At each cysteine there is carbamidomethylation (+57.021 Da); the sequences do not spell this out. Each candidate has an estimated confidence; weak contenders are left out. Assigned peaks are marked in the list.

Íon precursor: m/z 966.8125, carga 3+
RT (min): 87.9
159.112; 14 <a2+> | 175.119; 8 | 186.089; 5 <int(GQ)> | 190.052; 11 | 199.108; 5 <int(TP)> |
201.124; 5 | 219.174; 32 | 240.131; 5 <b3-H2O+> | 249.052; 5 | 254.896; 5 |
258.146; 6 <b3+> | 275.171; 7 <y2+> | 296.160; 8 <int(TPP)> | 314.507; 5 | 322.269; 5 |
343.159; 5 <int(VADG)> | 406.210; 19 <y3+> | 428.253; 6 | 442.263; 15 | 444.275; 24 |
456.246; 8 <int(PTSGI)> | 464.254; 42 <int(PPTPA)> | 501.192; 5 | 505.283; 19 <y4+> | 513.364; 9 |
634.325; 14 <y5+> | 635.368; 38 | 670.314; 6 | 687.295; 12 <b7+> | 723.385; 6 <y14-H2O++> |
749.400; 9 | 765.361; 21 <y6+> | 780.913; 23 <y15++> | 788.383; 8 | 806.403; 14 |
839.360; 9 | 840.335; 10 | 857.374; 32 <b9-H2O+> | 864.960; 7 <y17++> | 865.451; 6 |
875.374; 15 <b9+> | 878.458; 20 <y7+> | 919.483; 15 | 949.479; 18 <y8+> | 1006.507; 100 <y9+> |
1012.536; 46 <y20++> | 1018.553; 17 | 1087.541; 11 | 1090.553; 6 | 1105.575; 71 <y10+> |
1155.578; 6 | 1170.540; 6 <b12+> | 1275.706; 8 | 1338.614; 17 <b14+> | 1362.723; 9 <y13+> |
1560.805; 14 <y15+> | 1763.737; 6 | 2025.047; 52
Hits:
- SVADGQESTPPTPAPTSGIVGALMEVMQK - 0.99
PTMs: none; Chemical formula: C123H204N32O44S2; Backbone bonds with an ion: 15 of 28; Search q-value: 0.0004; Protein: Actin nucleation-promoting factor WASL (WASL, O00401); Residues: 449-477; Order not shown by the fragments: S1-A3, D4-E7, S8-T9, P10-T12, P13-A14, P15-T16, S17-I19, Q28-K29

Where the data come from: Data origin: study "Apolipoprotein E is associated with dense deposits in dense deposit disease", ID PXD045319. Sample from Homo sapiens. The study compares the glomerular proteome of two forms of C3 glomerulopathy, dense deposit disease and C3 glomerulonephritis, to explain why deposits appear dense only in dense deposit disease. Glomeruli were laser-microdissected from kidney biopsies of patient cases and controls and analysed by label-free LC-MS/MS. The sample: material: laser-microdissected glomeruli (FFPE kidney biopsy); clinical group: C3 glomerulonephritis. Proteins were proteolysed with trypsin.